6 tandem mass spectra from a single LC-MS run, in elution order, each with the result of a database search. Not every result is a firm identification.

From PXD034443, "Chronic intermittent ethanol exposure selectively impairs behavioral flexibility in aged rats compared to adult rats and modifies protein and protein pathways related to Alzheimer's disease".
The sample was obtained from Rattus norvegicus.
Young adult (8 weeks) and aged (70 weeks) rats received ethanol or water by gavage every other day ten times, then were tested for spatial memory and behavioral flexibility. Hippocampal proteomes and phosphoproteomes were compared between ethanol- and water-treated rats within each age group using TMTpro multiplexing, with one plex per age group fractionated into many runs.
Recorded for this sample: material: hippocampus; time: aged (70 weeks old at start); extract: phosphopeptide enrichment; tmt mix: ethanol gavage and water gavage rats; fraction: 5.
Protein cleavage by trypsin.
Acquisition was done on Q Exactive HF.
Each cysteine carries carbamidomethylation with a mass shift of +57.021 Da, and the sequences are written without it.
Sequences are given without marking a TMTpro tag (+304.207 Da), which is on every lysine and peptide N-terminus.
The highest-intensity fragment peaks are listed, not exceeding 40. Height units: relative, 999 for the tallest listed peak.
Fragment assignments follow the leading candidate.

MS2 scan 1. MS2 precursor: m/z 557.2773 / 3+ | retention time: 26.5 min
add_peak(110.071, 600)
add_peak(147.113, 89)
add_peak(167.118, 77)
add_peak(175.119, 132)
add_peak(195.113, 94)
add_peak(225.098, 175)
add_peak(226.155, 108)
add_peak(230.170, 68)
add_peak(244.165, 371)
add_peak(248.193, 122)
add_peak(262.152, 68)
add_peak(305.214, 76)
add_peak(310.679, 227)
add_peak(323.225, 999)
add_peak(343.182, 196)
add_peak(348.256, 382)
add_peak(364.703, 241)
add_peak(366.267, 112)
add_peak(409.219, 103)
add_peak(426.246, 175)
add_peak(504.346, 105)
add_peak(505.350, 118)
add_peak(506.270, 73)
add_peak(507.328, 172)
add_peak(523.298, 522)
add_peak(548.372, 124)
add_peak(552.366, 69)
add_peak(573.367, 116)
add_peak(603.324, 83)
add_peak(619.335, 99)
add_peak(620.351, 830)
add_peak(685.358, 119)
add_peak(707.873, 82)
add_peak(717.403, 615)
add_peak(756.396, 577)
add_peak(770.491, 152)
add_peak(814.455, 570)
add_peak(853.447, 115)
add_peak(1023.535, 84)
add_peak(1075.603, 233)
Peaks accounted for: y(1) +R 175.119 | y(4) +PPG 426.246 | y(5) +P 523.298 | y(5)^2 262.152 | y(6) +P 620.351 | y(6)^2 310.679 | y(7) +P 717.403 | y(8) +P 814.455 | y(4)-NH3 409.219 | y(5)-NH3 506.270 | y(6)-NH3 603.324 | b(4)-H3PO4 685.358 | b(4)-H3PO4^2 343.182 | b(5)-H3PO4 756.396 | b(6)-H3PO4 853.447 | internal PP-CO 167.118 | internal PP 195.113 | imm H 110.071 | cleaved tag 305.214
Likeliest peptide: HSSS[Phospho]APPPPPPGR at M+2
Conf.: 0.35
Not ruled out: HS[Phospho]SSAPPPPPPGR at M+2 0.30; HSS[Phospho]SAPPPPPPGR at M+2 0.20
Too few site-determining ions to place the modification firmly.
Measured neutral mass: 1668.810 Da (M+2 peak)

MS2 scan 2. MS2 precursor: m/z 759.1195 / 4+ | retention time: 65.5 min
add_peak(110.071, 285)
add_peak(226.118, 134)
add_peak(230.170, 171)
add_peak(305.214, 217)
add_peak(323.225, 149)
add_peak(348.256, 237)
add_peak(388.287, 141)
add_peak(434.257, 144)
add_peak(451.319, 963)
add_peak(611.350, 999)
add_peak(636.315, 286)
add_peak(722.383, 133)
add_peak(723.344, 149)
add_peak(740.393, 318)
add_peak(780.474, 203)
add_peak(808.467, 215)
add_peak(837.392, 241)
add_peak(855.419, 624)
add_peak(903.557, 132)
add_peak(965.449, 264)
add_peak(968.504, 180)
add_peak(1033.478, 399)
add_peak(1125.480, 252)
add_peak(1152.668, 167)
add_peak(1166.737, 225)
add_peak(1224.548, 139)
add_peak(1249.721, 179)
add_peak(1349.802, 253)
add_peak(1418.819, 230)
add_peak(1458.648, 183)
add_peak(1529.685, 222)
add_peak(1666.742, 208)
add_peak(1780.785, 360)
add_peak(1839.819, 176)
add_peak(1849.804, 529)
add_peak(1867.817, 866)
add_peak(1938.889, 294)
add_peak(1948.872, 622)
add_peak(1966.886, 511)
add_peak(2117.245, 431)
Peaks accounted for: y(1) +K 451.319 | y(2) +C 611.350 | y(3) +E 740.393 | y(4) +D 855.419 | y(5) +I 968.504 | b(1) +E 434.257 | b(3) +SN[Deamidated] 636.315 | b(4) +S 723.344 | b(5) +N 837.392 | b(6) +Q 965.449 | b(7) +C 1125.480 | b(8) +V 1224.548 | b(10) +YA 1458.648 | b(11) +A 1529.685 | b(12) +H 1666.742 | b(13) +N 1780.785 | b(14) +S 1867.817 | b(15) +V 1966.886 | b(16)^2 +V 1033.478 | y(3)-H2O 722.383 | b(14)-H2O 1849.804 | b(15)-H2O 1948.872 | a(14) 1839.819 | a(15) 1938.889 | imm H 110.071 | cleaved tag 305.214
Likeliest peptide: ESN[Deamidated]SNQCVYAAHNSVVIDECK
Conf.: 0.95
Modified residues: deamidation on N3; Elemental formula: C114[13C]14H203N31[15N]4O45S2; Measured neutral mass: 3032.449 Da; Order not fixed by the main ion series: S2-N3, Y9-A10

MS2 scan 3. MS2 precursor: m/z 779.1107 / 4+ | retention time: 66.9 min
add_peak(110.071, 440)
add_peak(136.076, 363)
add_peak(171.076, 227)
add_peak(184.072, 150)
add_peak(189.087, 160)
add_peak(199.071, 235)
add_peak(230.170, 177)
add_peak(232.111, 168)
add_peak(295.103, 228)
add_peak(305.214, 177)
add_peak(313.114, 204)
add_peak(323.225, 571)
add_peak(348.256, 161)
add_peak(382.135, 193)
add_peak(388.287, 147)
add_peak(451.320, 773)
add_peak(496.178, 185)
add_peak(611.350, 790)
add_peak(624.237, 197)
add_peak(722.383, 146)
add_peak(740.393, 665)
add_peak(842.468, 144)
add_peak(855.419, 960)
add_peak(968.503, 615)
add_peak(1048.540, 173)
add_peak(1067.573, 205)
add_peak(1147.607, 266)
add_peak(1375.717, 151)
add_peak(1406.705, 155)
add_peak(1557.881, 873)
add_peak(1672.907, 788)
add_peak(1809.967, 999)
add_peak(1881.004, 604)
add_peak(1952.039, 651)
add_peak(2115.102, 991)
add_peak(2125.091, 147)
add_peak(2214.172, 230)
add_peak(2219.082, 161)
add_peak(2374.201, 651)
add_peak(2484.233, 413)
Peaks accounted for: y(1) +K 451.320 | y(2) +C 611.350 | y(3) +E 740.393 | y(4) +D 855.419 | y(5) +I 968.503 | y(6) +V 1067.573 | y(3)-H2O 722.383 | imm H 110.071 | imm Y 136.076 | cleaved tag 305.214
Likeliest peptide: ES[Phospho]N[Deamidated]SNQCVYAAHNSVVIDECK
Conf.: 0.25
Not ruled out: ES[Phospho]NSN[Deamidated]QCVYAAHNSVVIDECK 0.25; ES[Phospho]NSNQCVYAAHN[Deamidated]SVVIDECK 0.20; ES[Phospho]NSNQ[Deamidated]CVYAAHNSVVIDECK 0.05
Measured neutral mass: 3112.414 Da

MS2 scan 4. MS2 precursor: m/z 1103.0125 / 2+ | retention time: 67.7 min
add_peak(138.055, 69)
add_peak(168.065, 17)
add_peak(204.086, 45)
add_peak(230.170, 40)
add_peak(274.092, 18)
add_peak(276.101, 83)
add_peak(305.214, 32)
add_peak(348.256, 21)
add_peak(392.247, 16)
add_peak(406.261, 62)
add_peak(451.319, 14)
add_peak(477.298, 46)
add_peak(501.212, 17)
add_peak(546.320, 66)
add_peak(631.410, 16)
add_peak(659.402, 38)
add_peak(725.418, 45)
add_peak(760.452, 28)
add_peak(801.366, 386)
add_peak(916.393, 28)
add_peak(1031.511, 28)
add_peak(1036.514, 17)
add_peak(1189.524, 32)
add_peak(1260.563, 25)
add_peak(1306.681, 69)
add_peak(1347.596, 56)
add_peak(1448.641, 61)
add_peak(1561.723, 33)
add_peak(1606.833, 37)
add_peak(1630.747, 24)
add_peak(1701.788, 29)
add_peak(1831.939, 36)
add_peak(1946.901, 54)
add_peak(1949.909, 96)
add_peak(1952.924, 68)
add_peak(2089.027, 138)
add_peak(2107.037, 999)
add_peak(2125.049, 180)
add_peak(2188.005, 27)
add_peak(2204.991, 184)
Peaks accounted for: y(2) +PC 276.101 | y(4) +PQ 501.212 | y(7) +GSR 801.366 | y(8) +D 916.393 | y(11) +SSV 1189.524 | y(12) +A 1260.563 | y(13) +S 1347.596 | y(14) +T 1448.641 | y(15) +L 1561.723 | b(1) +T 406.261 | b(2) +A 477.298 | y(16)-H3PO4 1630.747 | y(17)-H3PO4 1701.788 | b(3)-H3PO4 546.320 | b(4)-H3PO4 659.402 | b(5)-H3PO4 760.452 | b(11)-H3PO4 1306.681 | b(14)-H3PO4 1606.833 | b(16)-H3PO4 1831.939 | cleaved tag 305.214
Likeliest peptide: TAS[Phospho]LTSASSVDGSRPQPC
Conf.: 0.99
Modified residues: phosphorylation on S3; Elemental formula: C80[13C]7H147N24[15N]2O36PS; Source protein: Protein NDRG4 (Ndrg4, Q9Z2L9); Residues: 315-332; Taxon: Rattus norvegicus; Measured neutral mass: 2204.010 Da; Order not fixed by the main ion series: S8-V10, G12-R14, P15-Q16, P17-C18

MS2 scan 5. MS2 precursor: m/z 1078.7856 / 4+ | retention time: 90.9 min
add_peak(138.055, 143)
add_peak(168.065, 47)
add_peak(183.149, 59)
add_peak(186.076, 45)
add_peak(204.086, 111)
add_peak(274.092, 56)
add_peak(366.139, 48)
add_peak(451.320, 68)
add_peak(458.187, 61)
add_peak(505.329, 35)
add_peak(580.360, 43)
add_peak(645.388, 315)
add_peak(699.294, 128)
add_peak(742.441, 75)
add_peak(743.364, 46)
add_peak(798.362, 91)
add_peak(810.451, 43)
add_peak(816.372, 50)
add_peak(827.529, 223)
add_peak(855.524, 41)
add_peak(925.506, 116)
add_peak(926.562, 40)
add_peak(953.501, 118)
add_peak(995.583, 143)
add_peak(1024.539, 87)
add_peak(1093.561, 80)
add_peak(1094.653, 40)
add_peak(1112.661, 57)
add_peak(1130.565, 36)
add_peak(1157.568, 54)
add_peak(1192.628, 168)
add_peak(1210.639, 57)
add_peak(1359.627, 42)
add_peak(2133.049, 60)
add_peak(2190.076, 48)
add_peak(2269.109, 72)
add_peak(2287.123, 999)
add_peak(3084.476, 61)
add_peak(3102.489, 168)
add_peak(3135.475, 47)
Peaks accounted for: y(1) +K 451.320 | y(2) +E 580.360 | y(4) +TE 810.451 | y(7) +SME 1157.568 | y(9) +SD 1359.627 | y(13) 2133.049 | y(14) +G 2190.076 | y(15) +P 2287.123 | y(24) 3102.489 | b(2) +TV 505.329 | b(4) +GT[Phospho] 743.364 | b(6) +PI 953.501 | b(7) +A 1024.539 | b(9) +SV 1210.639 | y(15)-H2O 2269.109 | y(24)-H2O 3084.476 | b(4)-H3PO4 645.388 | b(5)-H3PO4 742.441 | b(6)-H3PO4 855.524 | b(7)-H3PO4 926.562 | b(8)-H2O 1093.561 | b(9)-H3PO4 1112.661 | b(9)-H2O 1192.628 | a(6) 925.506 | internal PGSTN[Deamidated] 458.187
Likeliest peptide: TVGT[Phospho]PIASVPGSTN[Deamidated]TGTVPGPEKDSDSMETEEK
Conf.: 0.85
Not ruled out: TVGT[Phospho]PIASVPGSTNTGTVPGPEKDSDSMETEEK at M+1 0.05
Deamidation and a 13C precursor both add about 1 Da.
Modified residues: phosphorylation on T4 and deamidation on N14; Elemental formula: C161[13C]21H299N38[15N]6O70PS; Source protein: 26S proteasome non-ATPase regulatory subunit 1 (Psmd1, O88761); Residues: 270-302; Taxon: Rattus norvegicus; Measured neutral mass: 4311.113 Da; Order not fixed by the main ion series: T1-V2, G3-T4, P5-I6, S8-V9, P10-V18, P21-D24, S25-D26, S27-E29, T30-E31

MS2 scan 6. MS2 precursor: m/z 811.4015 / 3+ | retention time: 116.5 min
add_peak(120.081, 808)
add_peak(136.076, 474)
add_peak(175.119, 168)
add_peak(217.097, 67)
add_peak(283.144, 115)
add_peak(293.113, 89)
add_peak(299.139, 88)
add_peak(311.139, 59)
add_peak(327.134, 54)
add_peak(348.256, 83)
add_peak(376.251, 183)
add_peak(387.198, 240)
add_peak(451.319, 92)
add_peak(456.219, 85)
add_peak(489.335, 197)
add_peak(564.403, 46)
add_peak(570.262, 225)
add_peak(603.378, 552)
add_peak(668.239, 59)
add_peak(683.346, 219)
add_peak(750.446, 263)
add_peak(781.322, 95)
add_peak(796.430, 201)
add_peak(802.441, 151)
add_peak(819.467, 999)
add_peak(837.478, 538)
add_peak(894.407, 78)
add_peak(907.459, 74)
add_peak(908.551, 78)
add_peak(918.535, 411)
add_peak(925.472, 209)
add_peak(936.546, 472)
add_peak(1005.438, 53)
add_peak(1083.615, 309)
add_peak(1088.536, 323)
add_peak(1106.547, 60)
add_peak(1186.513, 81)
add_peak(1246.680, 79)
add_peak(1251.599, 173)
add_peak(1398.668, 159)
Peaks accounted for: y(1) +R 175.119 | y(3) +PD 387.198 | y(5) +NS[Phospho] 668.239 | y(6) +L 781.322 | y(7) +I 894.407 | y(9) +YE 1186.513 | b(1) +A 376.251 | b(2) +L 489.335 | b(3) +N 603.378 | b(4) +F 750.446 | b(5) +S 837.478 | b(6) +V 936.546 | b(7) +F 1083.615 | b(8) +Y 1246.680 | y(4)-H3PO4 456.219 | y(5)-H3PO4 570.262 | y(6)-H3PO4 683.346 | y(7)-H3PO4 796.430 | y(8)-H3PO4 925.472 | y(8)-H2O 1005.438 | y(9)-H3PO4 1088.536 | y(10)-H3PO4 1251.599 | y(11)-H3PO4 1398.668 | b(5)-H2O 819.467 | b(6)-H2O 918.535 | a(1) 348.256 | a(6) 908.551 | internal FY-CO 283.144 | internal YE 293.113 | internal YY-CO 299.139 | internal FY 311.139 | internal YY 327.134 | imm F 120.081 | imm Y 136.076
Likeliest peptide: ALNFSVFYYEILNS[Phospho]PDR
Conf.: 0.99
Modified residues: phosphorylation on S14; Elemental formula: C104[13C]7H164N23[15N]2O34P; Source protein: 14-3-3 protein epsilon (Ywhae, P62260); Residues: 174-190; Taxon: Rattus norvegicus; Measured neutral mass: 2431.183 Da; Order not fixed by the main ion series: Y9-E10, N13-S14, P15-D16